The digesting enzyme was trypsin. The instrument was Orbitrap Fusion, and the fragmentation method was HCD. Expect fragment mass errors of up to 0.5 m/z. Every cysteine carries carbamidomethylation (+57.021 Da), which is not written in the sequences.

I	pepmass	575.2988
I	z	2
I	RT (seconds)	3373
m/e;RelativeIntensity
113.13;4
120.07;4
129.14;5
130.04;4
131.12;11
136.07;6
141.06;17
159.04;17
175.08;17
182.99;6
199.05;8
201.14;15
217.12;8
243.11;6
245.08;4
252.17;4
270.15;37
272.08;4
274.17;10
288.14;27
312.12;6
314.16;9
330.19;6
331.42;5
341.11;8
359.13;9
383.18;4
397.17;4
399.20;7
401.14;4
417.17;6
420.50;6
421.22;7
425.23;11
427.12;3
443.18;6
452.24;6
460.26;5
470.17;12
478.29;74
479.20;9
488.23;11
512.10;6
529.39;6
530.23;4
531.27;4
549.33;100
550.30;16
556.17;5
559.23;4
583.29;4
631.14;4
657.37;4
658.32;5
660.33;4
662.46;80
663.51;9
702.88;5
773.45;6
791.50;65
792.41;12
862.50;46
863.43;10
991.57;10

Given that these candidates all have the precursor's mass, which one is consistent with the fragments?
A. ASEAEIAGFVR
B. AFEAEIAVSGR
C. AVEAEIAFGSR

A, ASEAEIAGFVR. Looking at matched b and y ions, we get 14 for A, 2 for B and 2 for C.

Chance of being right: 99%
Ion assignments: 120.07 immonium F, 131.12 a2, 141.06 b2-H2O, 159.04 b2, 175.08 y1, 270.15 b3-H2O, 274.17 y2, 288.14 b3, 341.11 b4-H2O, 359.13 b4, 421.22 y3, 470.17 b5-H2O, 478.29 y4, 479.20 y4 isotope, 488.23 b5, 549.33 y5, 550.30 y5 isotope, 583.29 b6-H2O, 662.46 y6, 663.51 y6 isotope, 773.45 y7-H2O, 791.50 y7, 792.41 y7 isotope, 862.50 y8, 863.43 y8 isotope, 991.57 y9